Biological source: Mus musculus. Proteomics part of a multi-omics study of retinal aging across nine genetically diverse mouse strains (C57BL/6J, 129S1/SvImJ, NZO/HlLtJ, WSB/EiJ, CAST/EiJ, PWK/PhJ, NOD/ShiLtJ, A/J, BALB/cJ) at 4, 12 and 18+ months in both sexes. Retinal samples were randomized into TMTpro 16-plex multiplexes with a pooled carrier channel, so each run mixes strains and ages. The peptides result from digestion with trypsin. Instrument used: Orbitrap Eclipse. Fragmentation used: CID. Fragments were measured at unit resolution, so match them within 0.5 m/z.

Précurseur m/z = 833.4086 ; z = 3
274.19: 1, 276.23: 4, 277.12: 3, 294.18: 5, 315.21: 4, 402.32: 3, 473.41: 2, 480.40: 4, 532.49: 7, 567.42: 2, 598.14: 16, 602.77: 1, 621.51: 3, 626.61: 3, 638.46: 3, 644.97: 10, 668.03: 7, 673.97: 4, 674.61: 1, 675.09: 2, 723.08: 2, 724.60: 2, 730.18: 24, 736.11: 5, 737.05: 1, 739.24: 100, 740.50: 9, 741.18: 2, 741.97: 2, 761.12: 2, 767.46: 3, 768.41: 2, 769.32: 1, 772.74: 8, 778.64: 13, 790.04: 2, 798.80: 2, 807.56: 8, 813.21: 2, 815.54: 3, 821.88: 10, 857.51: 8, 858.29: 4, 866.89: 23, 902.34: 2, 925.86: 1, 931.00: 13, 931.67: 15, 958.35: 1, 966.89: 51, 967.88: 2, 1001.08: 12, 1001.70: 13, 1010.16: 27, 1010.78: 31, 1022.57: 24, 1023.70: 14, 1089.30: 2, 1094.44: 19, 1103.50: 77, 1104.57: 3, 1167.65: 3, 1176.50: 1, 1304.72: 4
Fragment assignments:
294.18 → y2
480.40 → y3
567.42 → y4
638.46 → y5
767.46 → y6
1022.57 → y9
1304.72 → y12
740.50 → b4
598.14 → b8^2+
626.61 → b9^2+
739.24 → b11^2+
866.89 → b14^2+
931.00 → b15^2+
966.89 → b16^2+
1010.16 → b17^2+
1103.50 → b18^2+
276.23 → y2-18
730.18 → b11-18^2+
778.64 → b12-18^2+
821.88 → b13-18^2+
857.51 → b14-18^2+
1001.08 → b17-18^2+
768.41 → y6 isotope
1023.70 → y9 isotope
Sequence: [+304.2071]-VQHAPPEMGPQPSAEASWQF
Confidence in the match: 99%
Modified residues: a TMTpro tag on the N-terminus; Monoisotopic mass: 2497.2021 Da; Explained intensity: 71%; Backbone bonds with an ion: 9 of 19; Source protein: S-arrestin (Sag, P20443); Protein positions: 178-197; Neutral mass: 2497.204 Da; Order not fixed by the main ion series: V1-A4, P5-M8, P10-Q11, P12-A14, Q19-F20